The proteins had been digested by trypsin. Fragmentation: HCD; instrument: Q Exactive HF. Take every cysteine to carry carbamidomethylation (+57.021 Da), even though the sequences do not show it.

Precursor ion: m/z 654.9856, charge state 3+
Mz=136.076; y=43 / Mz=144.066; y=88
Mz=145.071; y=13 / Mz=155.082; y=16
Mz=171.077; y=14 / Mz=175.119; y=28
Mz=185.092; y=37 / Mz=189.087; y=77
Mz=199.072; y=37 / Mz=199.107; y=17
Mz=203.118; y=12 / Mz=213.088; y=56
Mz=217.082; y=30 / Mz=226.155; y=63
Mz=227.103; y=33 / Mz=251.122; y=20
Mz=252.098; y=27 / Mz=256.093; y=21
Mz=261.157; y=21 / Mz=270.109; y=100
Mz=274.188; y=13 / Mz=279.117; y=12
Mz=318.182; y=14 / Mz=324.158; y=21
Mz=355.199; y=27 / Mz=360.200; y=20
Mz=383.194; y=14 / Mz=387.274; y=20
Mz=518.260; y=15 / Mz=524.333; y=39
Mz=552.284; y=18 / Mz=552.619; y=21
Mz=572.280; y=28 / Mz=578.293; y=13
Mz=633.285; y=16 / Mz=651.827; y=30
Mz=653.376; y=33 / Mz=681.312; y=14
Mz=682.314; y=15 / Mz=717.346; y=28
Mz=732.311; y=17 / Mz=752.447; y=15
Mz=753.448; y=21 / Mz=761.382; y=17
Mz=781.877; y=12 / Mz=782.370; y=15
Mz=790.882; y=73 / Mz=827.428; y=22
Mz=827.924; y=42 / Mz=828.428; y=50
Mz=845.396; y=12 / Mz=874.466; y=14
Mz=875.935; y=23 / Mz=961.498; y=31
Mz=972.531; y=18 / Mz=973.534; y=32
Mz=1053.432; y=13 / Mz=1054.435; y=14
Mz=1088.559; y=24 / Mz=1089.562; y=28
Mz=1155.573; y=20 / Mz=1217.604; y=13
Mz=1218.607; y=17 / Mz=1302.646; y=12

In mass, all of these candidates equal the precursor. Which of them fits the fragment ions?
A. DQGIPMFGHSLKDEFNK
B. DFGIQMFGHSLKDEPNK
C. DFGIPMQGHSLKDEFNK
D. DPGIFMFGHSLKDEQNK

Which one? D, DPGIFMFGHSLKDEQNK.

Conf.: 0.99
Explained peaks:
270.109: b3
790.882: y13^2+
213.088: b2
185.092: a2
961.498: y8
651.827: y11^2+
717.346: y12^2+
252.098: b3-H2O
355.199: a4
875.935: y15^2+
261.157: y2
1155.573: y10
251.122: y4-NH3^2+
761.382: y6
633.285: y5
518.260: y4
782.370: y13-NH3^2+
318.182: internal GIF
874.466: y7
383.194: b4
578.293: y10^2+
1302.646: y11
781.877: y13-H2O^2+
Another precursor seems to contribute: NLKEEDFQLLCPDGQR, 3+, precursor 654.65. Ions: y1 175.119, y3 360.200, y5 572.280, y6 732.311, y7 845.396